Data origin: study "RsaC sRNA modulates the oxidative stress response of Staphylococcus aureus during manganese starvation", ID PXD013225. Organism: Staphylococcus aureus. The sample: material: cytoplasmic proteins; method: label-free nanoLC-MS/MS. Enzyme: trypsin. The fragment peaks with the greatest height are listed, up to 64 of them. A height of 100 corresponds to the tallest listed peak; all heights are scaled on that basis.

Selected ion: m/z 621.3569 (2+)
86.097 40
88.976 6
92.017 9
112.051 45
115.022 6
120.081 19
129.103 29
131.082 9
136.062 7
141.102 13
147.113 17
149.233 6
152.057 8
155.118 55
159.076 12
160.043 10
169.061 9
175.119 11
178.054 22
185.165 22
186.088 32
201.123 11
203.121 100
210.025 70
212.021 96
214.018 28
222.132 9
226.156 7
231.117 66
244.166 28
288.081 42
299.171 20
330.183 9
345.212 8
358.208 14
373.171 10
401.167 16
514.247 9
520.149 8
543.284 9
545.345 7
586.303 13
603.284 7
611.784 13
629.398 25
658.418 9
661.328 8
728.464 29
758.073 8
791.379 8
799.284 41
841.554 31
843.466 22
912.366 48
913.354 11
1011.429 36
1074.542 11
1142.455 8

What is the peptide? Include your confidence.
DGDILVGKVTPK [99%]

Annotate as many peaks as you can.
86.097 is imm L/I | 129.103 is y1-H2O+ | 147.113 is y1+ | 226.156 is y2-H2O+ | 244.166 is y2+ | 288.081 is b3+ | 345.212 is y3+ | 373.171 is a4+ | 401.167 is b4+ | 514.247 is b5+ | 629.398 is y6+ | 728.464 is y7+ | 841.554 is y8+

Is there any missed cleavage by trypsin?
1 missed: after K8.

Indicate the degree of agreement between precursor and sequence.
Theoretical m/z = 621.3586, thus error = -2.8 ppm.

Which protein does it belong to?
DNA-directed RNA polymerase subunit beta (rpoB, Q932F8), residues 837 to 848.